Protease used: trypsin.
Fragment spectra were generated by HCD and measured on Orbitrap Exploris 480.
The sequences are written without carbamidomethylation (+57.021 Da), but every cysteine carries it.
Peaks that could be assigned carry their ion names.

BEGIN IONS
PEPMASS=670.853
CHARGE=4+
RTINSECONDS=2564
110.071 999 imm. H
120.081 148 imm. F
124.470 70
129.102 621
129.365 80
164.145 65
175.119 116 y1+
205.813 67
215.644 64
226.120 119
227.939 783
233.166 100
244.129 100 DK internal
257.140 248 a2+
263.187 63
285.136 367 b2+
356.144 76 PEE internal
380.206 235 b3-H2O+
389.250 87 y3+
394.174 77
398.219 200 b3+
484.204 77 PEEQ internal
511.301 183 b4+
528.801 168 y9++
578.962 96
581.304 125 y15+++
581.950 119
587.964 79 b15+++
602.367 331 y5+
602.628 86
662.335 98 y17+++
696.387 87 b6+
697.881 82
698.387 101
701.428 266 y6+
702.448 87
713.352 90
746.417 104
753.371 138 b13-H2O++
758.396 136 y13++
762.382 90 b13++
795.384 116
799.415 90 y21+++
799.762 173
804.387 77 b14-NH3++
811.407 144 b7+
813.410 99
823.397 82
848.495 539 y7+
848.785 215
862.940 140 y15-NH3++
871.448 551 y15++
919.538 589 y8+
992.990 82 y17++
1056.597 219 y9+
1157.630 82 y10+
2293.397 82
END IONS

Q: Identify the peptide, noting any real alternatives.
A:
1. HFLLGQDKPEEQTTHAFVNVLTR - 99%

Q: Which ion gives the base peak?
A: For m/z 110.071, the assignment is imm. H: the immonium ion of histidine.